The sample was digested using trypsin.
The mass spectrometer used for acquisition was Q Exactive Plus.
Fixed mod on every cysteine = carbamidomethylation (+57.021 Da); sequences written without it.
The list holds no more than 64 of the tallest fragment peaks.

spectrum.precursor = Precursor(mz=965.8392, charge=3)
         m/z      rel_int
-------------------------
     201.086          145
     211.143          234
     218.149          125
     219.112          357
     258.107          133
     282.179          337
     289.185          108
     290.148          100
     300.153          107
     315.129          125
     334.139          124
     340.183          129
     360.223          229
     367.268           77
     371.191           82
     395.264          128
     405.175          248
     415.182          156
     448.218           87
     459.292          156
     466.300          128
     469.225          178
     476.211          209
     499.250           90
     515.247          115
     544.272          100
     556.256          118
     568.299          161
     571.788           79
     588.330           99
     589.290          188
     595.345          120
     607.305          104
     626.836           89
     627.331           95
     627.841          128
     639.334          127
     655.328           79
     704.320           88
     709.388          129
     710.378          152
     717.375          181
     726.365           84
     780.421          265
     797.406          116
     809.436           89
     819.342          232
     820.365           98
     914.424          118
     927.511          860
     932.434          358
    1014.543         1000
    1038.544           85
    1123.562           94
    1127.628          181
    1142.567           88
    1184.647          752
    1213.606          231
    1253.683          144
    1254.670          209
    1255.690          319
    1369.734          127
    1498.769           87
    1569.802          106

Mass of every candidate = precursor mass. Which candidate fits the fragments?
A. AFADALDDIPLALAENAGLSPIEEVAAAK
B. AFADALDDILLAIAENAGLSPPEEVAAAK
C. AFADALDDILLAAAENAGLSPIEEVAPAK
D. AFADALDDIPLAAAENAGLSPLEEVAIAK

A, AFADALDDIPLALAENAGLSPIEEVAAAK. b and y ions matched to peaks: 24 for A, 14 for B, 9 for C and 11 for D.

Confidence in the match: 99%
Assigned peaks: 201.086 int AE, 211.143 int IP, 218.149 y2, 219.112 b2, 258.107 int ADA, 282.179 int PLA, 289.185 y3, 290.148 b3, 300.153 int DAL, 315.129 int AEN, 334.139 int FAD, 340.183 int PIE, 360.223 y4, 371.191 int ADAL, 395.264 int IPLA, 405.175 b4, 415.182 int DALD, 448.218 a5, 459.292 y5, 466.300 int PLALA, 469.225 int PIEE, 476.211 b5, 568.299 int PIEEV, 588.330 y6, 589.290 b6, 595.345 int PLALAE, 639.334 int PIEEVA, 704.320 b7, 717.375 y7, 819.342 b8, 914.424 b9-H2O, 927.511 y9, 932.434 b9, 1014.543 y10, 1127.628 y11, 1142.567 b11, 1184.647 y12, 1213.606 b12, 1255.690 y13, 1369.734 y14, 1498.769 y15, 1569.802 y16